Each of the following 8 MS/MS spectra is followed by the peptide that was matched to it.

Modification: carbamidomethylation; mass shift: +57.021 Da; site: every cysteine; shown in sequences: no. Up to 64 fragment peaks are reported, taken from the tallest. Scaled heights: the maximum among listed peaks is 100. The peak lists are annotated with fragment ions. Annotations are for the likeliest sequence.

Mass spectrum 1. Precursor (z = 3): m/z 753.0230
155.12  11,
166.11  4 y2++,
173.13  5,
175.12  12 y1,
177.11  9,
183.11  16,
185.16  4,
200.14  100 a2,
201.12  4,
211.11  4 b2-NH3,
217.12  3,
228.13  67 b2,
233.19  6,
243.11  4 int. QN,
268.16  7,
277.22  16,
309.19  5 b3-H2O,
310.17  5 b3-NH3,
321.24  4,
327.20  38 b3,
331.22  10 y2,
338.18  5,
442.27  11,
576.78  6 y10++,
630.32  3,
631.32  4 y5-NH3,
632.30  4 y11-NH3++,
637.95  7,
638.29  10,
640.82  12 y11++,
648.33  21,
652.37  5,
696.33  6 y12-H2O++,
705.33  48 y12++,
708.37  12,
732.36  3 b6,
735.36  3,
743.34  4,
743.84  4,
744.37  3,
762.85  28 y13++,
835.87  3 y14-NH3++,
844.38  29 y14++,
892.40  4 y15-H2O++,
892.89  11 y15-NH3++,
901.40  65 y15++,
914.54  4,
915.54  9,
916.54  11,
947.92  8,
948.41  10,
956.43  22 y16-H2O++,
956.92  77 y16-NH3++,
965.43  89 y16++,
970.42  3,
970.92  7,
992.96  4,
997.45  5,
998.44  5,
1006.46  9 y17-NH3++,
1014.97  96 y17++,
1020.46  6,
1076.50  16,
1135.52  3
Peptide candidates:
  NLVQNYDEQTNSTTTSERR picked at isotope +1 (confidence 0.99)

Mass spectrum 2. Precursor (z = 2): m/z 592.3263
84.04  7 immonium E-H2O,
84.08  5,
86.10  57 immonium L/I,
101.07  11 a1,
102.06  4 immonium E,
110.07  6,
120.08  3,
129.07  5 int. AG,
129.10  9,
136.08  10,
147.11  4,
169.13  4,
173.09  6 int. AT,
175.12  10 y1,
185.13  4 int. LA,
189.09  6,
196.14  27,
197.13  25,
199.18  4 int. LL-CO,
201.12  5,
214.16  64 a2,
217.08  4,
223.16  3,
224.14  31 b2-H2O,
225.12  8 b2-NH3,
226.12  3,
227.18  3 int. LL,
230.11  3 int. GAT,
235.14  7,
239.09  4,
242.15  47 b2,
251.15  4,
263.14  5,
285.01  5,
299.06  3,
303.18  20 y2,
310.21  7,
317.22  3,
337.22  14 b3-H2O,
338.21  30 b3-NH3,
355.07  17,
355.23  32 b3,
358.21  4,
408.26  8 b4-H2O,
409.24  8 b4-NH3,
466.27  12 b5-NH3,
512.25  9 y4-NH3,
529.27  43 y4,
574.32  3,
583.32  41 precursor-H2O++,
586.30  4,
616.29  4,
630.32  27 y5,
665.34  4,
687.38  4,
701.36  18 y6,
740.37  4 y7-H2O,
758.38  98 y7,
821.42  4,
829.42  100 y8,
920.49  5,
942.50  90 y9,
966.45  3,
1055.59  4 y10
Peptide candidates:
  QLLAGATPEQR (confidence 0.99)

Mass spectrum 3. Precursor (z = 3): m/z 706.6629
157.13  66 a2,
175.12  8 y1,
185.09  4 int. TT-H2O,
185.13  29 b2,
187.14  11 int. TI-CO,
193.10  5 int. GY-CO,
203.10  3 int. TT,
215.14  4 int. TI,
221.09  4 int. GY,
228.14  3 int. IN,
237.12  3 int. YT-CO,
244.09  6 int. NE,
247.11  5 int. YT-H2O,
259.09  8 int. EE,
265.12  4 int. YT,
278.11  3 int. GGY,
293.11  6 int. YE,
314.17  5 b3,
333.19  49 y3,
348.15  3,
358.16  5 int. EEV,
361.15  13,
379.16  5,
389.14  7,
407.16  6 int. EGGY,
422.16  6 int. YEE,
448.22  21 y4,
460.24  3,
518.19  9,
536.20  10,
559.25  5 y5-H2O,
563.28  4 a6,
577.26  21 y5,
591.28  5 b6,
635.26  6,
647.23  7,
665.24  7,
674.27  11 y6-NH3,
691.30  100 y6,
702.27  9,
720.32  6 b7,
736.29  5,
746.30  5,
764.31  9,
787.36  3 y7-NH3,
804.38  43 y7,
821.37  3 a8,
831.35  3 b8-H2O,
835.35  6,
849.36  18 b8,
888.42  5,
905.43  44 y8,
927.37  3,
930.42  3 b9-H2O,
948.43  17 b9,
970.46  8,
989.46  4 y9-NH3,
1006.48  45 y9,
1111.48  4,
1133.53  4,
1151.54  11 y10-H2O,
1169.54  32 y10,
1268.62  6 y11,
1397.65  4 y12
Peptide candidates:
  AIEGGYEEVYTTINEDGTR picked at isotope +1 (confidence 0.99)

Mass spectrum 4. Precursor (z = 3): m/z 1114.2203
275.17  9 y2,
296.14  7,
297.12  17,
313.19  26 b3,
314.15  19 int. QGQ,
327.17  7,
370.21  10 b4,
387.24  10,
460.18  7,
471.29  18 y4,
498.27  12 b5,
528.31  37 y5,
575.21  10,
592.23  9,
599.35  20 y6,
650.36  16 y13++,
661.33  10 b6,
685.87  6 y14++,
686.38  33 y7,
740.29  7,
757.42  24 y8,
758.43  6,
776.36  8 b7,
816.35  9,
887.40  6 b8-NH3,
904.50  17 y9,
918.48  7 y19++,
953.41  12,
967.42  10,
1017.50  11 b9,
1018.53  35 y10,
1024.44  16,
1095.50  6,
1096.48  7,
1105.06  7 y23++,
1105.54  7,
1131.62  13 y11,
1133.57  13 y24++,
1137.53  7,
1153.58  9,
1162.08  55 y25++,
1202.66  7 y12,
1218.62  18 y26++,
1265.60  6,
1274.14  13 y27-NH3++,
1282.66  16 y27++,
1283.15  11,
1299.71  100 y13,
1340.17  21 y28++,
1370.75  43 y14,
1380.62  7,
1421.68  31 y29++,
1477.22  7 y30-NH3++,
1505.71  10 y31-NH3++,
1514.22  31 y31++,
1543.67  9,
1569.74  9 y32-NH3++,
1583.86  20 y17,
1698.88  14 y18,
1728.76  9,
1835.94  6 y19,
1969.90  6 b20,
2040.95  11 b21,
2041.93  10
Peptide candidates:
  AIQGQYDQLGGSSQAHDGGVAPALNFASAGPVQK picked at isotope +1 (confidence 0.99)

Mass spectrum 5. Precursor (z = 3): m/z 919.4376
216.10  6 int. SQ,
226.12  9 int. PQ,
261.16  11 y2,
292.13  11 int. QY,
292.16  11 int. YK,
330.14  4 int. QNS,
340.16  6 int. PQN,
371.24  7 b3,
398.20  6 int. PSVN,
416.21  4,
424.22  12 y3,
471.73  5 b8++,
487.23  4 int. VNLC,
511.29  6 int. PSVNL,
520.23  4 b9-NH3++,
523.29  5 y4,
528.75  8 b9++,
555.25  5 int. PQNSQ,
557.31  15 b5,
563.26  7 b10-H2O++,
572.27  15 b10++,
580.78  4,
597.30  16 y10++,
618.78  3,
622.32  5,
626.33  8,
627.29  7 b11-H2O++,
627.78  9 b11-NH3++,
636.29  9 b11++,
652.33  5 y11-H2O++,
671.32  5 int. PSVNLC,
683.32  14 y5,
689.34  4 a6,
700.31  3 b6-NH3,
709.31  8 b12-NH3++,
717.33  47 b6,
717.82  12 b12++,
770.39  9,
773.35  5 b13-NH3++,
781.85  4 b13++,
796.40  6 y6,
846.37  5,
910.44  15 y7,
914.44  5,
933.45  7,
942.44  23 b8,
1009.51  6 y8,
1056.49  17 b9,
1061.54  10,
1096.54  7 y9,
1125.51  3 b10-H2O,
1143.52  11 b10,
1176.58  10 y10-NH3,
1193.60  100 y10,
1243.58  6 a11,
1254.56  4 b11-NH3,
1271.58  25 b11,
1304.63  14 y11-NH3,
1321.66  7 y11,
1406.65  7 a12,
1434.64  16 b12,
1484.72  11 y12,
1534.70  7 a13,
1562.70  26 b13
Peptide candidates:
  TIRGECPQNSQYQPSVNLCVYKN picked at isotope +1 (confidence 0.99)

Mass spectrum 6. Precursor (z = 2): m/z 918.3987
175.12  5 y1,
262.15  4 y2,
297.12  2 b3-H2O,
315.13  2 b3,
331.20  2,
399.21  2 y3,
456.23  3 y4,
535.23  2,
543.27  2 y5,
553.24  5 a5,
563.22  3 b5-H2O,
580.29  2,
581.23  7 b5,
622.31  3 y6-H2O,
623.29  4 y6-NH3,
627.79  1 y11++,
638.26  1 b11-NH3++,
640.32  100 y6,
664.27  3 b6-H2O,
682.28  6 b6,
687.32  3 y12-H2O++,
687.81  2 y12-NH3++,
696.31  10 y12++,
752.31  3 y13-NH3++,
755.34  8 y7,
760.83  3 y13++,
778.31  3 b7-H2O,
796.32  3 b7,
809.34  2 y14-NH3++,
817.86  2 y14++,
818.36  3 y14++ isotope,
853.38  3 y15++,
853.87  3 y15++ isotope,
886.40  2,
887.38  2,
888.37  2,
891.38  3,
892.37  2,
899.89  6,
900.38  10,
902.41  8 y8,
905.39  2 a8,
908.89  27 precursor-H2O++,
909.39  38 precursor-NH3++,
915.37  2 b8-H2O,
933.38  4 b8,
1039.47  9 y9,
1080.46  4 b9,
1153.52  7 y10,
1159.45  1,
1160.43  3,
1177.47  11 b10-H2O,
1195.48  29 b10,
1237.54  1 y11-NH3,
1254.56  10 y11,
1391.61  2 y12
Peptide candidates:
  EANEHTNHFDPSGHSR picked at isotope +1 (confidence 0.99)

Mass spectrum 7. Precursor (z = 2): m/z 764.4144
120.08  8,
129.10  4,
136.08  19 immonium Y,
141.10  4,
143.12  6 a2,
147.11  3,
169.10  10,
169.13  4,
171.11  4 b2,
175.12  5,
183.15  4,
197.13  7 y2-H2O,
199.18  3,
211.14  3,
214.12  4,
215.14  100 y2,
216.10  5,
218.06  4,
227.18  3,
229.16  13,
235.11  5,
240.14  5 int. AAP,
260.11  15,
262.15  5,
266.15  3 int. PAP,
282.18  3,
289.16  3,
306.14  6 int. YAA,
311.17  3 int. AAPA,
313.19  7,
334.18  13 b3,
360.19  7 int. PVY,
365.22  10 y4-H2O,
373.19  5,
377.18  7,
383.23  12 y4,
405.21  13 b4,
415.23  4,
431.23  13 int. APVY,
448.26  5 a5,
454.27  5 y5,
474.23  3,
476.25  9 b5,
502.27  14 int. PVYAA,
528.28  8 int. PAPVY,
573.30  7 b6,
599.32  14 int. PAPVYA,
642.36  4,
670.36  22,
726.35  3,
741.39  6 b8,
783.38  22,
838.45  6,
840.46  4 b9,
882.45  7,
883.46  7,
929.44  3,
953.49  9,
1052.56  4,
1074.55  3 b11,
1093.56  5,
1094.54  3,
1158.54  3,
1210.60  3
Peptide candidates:
  AVYAAPAPVYAAPAPV (confidence 0.99)

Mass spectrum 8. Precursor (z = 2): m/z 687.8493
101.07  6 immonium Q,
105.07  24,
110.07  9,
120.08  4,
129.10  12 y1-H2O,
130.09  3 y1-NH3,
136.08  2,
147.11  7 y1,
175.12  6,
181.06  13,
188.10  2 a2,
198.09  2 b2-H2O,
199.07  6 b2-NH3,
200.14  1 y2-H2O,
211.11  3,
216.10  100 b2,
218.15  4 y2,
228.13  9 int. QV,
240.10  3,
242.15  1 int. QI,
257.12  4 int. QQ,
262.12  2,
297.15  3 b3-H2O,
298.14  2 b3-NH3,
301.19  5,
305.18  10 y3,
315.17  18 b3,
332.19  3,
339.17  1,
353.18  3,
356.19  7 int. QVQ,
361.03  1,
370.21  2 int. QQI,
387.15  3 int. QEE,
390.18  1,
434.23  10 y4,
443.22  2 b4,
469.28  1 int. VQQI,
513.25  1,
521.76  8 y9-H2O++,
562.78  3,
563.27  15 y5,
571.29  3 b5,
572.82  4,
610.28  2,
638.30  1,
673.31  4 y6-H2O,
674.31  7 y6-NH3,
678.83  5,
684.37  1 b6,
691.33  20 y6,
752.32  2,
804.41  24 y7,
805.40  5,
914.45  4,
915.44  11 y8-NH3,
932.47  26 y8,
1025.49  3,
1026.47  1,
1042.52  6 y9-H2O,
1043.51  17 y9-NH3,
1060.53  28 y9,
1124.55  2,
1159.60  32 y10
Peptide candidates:
  SQVQQIQEESAK (confidence 0.99)

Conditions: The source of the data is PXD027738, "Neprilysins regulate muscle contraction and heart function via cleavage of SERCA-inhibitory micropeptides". Biological source: Drosophila melanogaster. The study asks how the Drosophila endopeptidase Neprilysin 4 (Nep4) regulates SERCA-inhibitory Sarcolamban micropeptides, and through them muscle contraction and heart function. In this dataset, anti-GFP pull-downs from third instar larvae expressing GFP-tagged Nep4 in muscle were run to find interaction partners. Label-free quantification was planned against GFP-only control genotypes. The sample: material: third instar larvae; genotype: mef2-Gal4 > UAS-Nep4A::roGFP (muscle overexpression of GFP-tagged Nep4); treatment: bait: Nep4A::roGFP; extract: anti-GFP pull-down, on-bead tryptic digest. Enzyme: trypsin. Mass spectrometer used: Q Exactive.